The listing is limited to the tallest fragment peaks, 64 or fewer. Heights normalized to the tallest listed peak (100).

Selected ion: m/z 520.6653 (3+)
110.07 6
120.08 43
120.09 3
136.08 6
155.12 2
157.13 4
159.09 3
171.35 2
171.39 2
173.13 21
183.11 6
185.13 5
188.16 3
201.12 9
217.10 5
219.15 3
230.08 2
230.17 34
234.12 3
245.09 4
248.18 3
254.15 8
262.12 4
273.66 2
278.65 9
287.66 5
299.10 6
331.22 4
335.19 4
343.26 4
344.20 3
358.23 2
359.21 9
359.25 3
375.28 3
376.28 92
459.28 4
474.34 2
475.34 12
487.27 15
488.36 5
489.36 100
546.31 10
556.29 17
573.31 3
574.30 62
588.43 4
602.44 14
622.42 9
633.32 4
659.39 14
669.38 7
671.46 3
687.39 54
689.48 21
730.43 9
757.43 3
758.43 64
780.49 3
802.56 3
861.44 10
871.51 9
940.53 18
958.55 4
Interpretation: (tmt)-EQSLALSILK(tmt) [99%]
Elemental formula: C65[13C]8H128N14[15N]2O20
Precursor error: +2.6 ppm
Matched intensity: 76%
Cleavages seen: 9 of 9
Protein: Serine-protein kinase ATM (ATM, Q13315)
Location: 2304-2313
Observed mass: 1558.974 Da
Peak annotations: 157.13 int(LA-CO); 173.13 int(SL-CO); 183.11 int(SL-H2O); 185.13 int(LA); 201.12 int(SL); 230.17 tag ion; 331.22 a_1; 359.21 b_1; 359.25 y_1-NH3; 376.28 y_1; 459.28 a_2; 487.27 b_2; 489.36 y_2; 546.31 a_3; 556.29 b_3-H2O; 574.30 b_3; 602.44 y_3; 659.39 a_4; 669.38 b_4-H2O; 671.46 y_4-H2O; 687.39 b_4; 689.48 y_4; 730.43 a_5; 758.43 b_5; 802.56 y_5; 871.51 b_6; 940.53 b_7-H2O; 958.55 b_7

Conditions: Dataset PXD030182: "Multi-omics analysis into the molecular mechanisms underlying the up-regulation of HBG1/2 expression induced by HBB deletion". Species: Homo sapiens. Experimental condition: strain: HUDEP2; material: cells; mixed conditions: wild type and HBB knockout. Protease used: trypsin. For these measurements the instrument was LTQ Orbitrap and fragmentation was done by HCD.